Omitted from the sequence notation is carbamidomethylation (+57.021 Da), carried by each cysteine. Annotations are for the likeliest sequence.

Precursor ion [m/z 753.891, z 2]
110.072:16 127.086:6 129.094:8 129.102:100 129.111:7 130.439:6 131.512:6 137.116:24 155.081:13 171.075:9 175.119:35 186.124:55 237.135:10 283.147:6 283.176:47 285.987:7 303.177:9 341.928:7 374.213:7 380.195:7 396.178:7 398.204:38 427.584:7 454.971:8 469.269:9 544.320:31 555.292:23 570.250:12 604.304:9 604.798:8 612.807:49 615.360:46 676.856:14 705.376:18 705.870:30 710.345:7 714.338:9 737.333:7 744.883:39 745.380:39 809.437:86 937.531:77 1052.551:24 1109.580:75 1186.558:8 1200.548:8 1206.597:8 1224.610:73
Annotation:
| m/z | ion |
|---|---|
| 110.072 | imm(H) |
| 127.086 | a2 |
| 155.081 | b2 |
| 175.119 | y1 |
| 186.124 | internal GK |
| 283.176 | b3 |
| 303.177 | y3 |
| 374.213 | y4 |
| 380.195 | b4-H2O |
| 398.204 | b4 |
| 469.269 | y10²⁺ |
| 544.320 | y6 |
| 555.292 | y12²⁺ |
| 570.250 | b6 |
| 612.807 | y13²⁺ |
| 615.360 | y7 |
| 676.856 | y14²⁺ |
| 744.883 | p-H2O²⁺ |
| 745.380 | p-NH3²⁺ |
| 809.437 | y9 |
| 937.531 | y10 |
| 1052.551 | y11 |
| 1109.580 | y12 |
| 1206.597 | y13-H2O |
| 1224.610 | y13 |
Interpretation: PGKN(deam)GDKGHAGLAGAR
Estimated confidence: 0.99
Alternative assignments: none found
PTMs: deamidation on N4 | Formula: C62H103N23O21 | Monoisotopic mass: 1505.7699 Da | Intensity explained: 73% | Source protein: Collagen alpha-2(I) chain (COL1A2, P08123) | Organism: Homo sapiens | Observed mass: 1505.767 Da

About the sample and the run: The sample was sourced from Homo sapiens. Conditions of this sample: material: breast tumour tissue (FFPE) spiked with super-SILAC mix. Tandem mass spectra were obtained by HCD.